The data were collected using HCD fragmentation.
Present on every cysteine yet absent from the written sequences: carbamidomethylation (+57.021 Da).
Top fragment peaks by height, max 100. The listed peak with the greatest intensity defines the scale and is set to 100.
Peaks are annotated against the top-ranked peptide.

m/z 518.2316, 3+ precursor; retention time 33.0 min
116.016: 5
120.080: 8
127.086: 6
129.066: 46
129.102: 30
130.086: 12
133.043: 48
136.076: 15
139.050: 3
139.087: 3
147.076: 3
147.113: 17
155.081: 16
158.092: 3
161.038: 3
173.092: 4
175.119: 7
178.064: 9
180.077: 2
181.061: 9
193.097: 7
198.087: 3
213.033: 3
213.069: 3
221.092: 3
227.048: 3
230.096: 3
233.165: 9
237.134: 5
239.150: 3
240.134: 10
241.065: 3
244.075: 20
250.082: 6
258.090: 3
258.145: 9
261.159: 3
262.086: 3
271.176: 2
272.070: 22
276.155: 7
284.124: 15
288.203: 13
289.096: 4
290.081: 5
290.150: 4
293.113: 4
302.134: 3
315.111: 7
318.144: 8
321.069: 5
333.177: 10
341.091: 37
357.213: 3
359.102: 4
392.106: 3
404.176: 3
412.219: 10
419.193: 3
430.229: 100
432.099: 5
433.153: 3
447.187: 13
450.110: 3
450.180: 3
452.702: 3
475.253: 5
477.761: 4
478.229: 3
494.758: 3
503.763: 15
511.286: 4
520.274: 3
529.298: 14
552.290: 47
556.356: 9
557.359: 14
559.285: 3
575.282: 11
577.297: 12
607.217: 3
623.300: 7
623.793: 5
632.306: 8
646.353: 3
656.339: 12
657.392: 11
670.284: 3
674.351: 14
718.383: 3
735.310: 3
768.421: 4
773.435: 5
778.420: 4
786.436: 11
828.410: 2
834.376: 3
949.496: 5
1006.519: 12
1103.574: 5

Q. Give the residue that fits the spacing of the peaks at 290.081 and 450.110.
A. With a residue mass of 160.031, cysteine (C) with carbamidomethylation matches the gap of 160.029.

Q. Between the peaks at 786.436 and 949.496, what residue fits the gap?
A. A gap of 163.060 fits tyrosine (Y), residue mass 163.063.

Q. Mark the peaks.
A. y1 +K at 147.113, y2 +E at 276.155, y3 +G at 333.177, y4 +P at 430.229, y5 +V at 529.298, y6 +K at 657.392, y7 +E at 786.436, y8 +Y at 949.496, y8++ at 475.253, y9 +G at 1006.519, y9++ at 503.763, y10 +P at 1103.574, y10++ at 552.290, y11++ +C at 632.306, b2 +EC at 290.081, b3 +C at 450.110, y1-H2O at 129.102, y1-NH3 at 130.086, y2-H2O at 258.145, y4-H2O at 412.219, y5-H2O at 511.286, y7-H2O at 768.421, y9-H2O++ at 494.758, y11-H2O++ at 623.300, y11-NH3++ at 623.793, b2-H2O at 272.070, b3-H2O at 432.099, a2 at 262.086, int PG-CO at 127.086, int PG at 155.081, int GY-CO at 193.097, int GY at 221.092, int CP-CO at 230.096, int CP at 258.090, int PGE at 284.124, int YE at 293.113, int CPG at 315.111, int PGY at 318.144, int CC at 321.069, int EKV at 357.213, int PGYE at 447.187, int GYEK at 478.229, int YEKV at 520.274, int PGYEK at 575.282, int PGYEKV at 674.351, immonium C(cam) at 133.043, immonium Y at 136.076

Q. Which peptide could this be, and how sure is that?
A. ECCPGYEKVPGEK
Assignment confidence: almost certain, 99%
Also possible: n/a

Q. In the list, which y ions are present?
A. y1, y2, y3, y4, y5, y6, y7, y8, y9, y10 and y11.